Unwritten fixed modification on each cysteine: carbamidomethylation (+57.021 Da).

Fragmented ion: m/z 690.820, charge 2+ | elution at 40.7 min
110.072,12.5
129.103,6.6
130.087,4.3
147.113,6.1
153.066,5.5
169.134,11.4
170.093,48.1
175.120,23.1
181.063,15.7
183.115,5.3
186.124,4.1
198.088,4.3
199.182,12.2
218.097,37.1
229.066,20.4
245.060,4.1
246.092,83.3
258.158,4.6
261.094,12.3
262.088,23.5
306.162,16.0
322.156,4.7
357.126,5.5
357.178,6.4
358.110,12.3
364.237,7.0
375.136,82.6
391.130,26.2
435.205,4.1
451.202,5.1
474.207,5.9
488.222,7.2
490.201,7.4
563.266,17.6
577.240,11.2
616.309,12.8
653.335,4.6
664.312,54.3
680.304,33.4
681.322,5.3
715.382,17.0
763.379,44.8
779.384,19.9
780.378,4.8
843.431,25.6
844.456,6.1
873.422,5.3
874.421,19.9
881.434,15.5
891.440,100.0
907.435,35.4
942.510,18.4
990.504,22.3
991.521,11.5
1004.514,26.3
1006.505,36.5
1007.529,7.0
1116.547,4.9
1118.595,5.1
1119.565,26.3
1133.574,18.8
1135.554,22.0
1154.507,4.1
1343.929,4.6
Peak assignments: y1 at 175.12, y2 at 306.16, y3 at 435.21, y4 at 563.27, y5 at 664.31, y6 at 763.38, y7 at 891.44, y8 at 990.50, y9 at 1119.57, b2 at 262.09, b3 at 391.13, b4 at 490.20, y7-H2O at 873.42, y7-NH3 at 874.42, b2-CH4SO at 198.09, b2-NH3 at 245.06, int(EVQ) at 357.18
Peptide call: NM(ox)EVQVTQEMR
Reliability: 0.80
Next best: NMEVQVTQEM(ox)R [0.15]
Source protein: C-Jun-amino-terminal kinase-interacting protein 3 (MAPK8IP3, Q9UPT6)

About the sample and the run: This one is from Homo sapiens. Protease used: trypsin. Fragmentation method: HCD.